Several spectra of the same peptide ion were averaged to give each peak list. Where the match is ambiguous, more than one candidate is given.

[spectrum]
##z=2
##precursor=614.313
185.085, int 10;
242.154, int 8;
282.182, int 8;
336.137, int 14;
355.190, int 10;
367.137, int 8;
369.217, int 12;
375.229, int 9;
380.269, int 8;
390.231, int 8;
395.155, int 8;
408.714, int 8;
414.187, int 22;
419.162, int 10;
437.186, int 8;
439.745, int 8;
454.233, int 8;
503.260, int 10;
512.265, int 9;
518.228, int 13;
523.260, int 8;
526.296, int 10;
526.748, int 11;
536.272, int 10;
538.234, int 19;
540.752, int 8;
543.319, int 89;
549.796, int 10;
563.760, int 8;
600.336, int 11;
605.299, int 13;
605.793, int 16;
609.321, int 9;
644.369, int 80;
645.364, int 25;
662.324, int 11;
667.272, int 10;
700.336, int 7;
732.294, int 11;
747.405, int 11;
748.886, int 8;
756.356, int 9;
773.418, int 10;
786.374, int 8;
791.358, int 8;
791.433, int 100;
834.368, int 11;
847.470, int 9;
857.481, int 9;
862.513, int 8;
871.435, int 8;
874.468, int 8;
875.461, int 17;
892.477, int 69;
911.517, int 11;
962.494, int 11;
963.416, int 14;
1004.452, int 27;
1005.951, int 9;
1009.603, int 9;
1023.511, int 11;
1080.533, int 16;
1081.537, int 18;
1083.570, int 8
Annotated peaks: 375.229 [y3]; 543.319 [y5]; 644.369 [y6]; 791.433 [y7]; 892.477 [y8]; 1023.511 [y9]; 512.265 [y9++]; 1080.533 [y10]; 336.137 [b3]; 437.186 [b4]; 526.296 [y5-NH3]; 773.418 [y7-H2O]; 874.468 [y8-H2O]; 875.461 [y8-NH3]; 503.260 [y9-H2O++]; 419.162 [b4-H2O]; 667.272 [b6-H2O]; 605.299 [precursor-H2O++]; 605.793 [precursor-NH3++]; 282.182 [internal-PAL]; 645.364 [y6 M+1]; 1081.537 [y10 M+1]
Match: FGMTFTPALSR (very high)
Formula: C56H86N14O15S
Stretches of unproven order: P7-A8, L9-R11

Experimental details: The sample analysed here came from Zea mays. Fragmentation technique: CID.